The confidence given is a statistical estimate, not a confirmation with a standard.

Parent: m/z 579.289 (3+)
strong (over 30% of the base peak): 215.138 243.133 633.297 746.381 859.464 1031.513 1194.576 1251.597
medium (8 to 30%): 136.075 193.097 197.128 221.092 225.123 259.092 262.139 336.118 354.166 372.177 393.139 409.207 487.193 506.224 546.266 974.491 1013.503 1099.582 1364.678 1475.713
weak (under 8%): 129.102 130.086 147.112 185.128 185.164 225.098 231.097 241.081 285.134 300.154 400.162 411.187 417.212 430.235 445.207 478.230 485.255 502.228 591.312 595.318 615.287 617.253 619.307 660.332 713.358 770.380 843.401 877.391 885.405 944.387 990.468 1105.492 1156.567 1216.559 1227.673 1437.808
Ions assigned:
1031.513,y9
1251.597,y11
633.297,y5
215.138,a2
243.133,b2
746.381,y6
1194.576,y10
859.464,y7
136.075,Y immonium
372.177,b3
1364.678,y12
409.207,y3
974.491,y8
546.266,y4
193.097,GY-CO internal
1475.713,y13-H2O
225.123,b2-H2O
262.139,y2
487.193,SHFD internal
393.139,GYGD internal
1013.503,y9-H2O
336.118,YGD internal
354.166,b3-H2O
221.092,GY internal
259.092,EE internal
877.391,b8
300.154,ELG internal
990.468,b9
225.098,SH internal
129.102,y1-H2O
430.235,y7²⁺
615.287,y5-H2O
285.134,HF internal
400.162,HFD internal
130.086,y1-NH3
231.097,EE-CO internal
147.112,y1
241.081,EE-H2O internal
485.255,b4
Suggested sequence: LEELGYGDLISHFDK
Confidence in the match: 99%
Alternatives: none in contention
Molecular formula: C79H118N18O26
Bond coverage: 13 of 14
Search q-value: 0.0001
From protein: Peptide methionine sulfoxide reductase MsrB (msrB, P65451)
Precursor neutral mass: 1734.845 Da
Order taken from the database: L1-E2

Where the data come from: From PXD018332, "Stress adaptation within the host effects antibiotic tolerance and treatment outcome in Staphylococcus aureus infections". The sample was taken from Staphylococcus aureus. Enzyme used for proteolysis: trypsin. Analysis was carried out on Q Exactive.